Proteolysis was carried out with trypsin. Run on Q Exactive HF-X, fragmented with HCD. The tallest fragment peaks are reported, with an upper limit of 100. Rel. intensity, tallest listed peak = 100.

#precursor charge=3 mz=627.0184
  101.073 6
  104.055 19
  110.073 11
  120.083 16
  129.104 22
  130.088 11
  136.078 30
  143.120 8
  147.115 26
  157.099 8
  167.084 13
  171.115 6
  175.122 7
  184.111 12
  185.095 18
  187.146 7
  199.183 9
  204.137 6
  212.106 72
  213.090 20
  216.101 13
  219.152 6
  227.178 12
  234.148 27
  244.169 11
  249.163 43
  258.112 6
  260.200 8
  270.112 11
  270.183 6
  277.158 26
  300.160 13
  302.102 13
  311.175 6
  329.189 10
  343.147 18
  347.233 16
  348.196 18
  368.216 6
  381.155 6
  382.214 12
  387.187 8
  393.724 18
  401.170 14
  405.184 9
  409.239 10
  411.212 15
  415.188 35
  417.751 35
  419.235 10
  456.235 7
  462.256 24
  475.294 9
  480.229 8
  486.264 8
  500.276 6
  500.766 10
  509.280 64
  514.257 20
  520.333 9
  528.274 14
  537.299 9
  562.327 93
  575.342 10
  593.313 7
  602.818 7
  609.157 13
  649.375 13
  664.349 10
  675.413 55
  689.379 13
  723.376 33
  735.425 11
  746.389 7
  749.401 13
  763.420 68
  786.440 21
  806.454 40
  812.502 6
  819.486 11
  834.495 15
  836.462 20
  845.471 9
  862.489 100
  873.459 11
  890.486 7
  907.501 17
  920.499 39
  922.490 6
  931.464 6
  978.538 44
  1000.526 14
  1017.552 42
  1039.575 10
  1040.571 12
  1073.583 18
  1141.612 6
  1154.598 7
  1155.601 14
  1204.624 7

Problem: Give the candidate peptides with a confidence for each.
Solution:
  VGIIHENVPNMISQISK - 99%

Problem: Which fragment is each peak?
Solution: 101.073 is immonium Q | 104.055 is immonium M | 110.073 is immonium H | 129.104 is a2 | 130.088 is y1-NH3 | 143.120 is internal-GI-CO | 147.115 is y1 | 157.099 is b2 | 171.115 is internal-GI | 184.111 is internal-PN-CO | 199.183 is internal-II-CO | 212.106 is internal-PN | 216.101 is internal-SQ | 227.178 is internal-II | 234.148 is y2 | 270.183 is b3 | 311.175 is internal-NVP | 329.189 is internal-ISQ | 343.147 is internal-PNM | 347.233 is y3 | 381.155 is internal-HEN | 382.214 is b7^2 | 456.235 is internal-PNMI | 475.294 is y4 | 480.229 is internal-HENV | 500.276 is y9-H2O^2 | 500.766 is y9-NH3^2 | 509.280 is y9^2 | 520.333 is b5 | 537.299 is b10^2 | 562.327 is y5 | 602.818 is b11^2 | 649.375 is b6 | 675.413 is y6 | 735.425 is a7 | 746.389 is b7-NH3 | 763.420 is b7 | 806.454 is y7 | 834.495 is a8 | 845.471 is b8-NH3 | 862.489 is b8 | 890.486 is y16^2 | 920.499 is y8 | 1000.526 is y9-NH3 | 1017.552 is y9 | 1073.583 is b10 | 1204.624 is b11
Probable second peptide in the scan: LYAALGFESVGK (2+), giving 204.137 is y2 | 277.158 is b2 | 348.196 is b3 | 419.235 is b4 | 723.376 is y7 | 836.462 is y8 | 907.501 is y9 | 978.538 is y10